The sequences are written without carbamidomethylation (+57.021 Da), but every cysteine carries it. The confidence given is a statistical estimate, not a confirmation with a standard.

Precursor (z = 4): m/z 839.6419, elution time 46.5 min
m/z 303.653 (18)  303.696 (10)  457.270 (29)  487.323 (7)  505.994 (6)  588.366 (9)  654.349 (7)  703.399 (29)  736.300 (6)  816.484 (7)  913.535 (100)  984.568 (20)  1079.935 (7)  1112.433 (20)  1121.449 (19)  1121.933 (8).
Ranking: {"QTTEAHSESSQSSSHSNNEETLAPIDTGAVLK": "possible"}
Observed mass: 3354.538 Da
Marked peaks: 487.323 (y5), 588.366 (y6), 703.399 (y7), 816.484 (y8), 913.535 (y9), 457.270 (y9++), 984.568 (y10), 1121.449 (b21-NH3++)

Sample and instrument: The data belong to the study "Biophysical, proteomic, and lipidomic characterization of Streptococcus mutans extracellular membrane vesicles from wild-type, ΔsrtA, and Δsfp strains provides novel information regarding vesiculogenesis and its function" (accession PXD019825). In terms of species, the sample is from Streptococcus mutans serotype C. The peptides result from digestion with trypsin. Mass spectrometer: Q Exactive HF.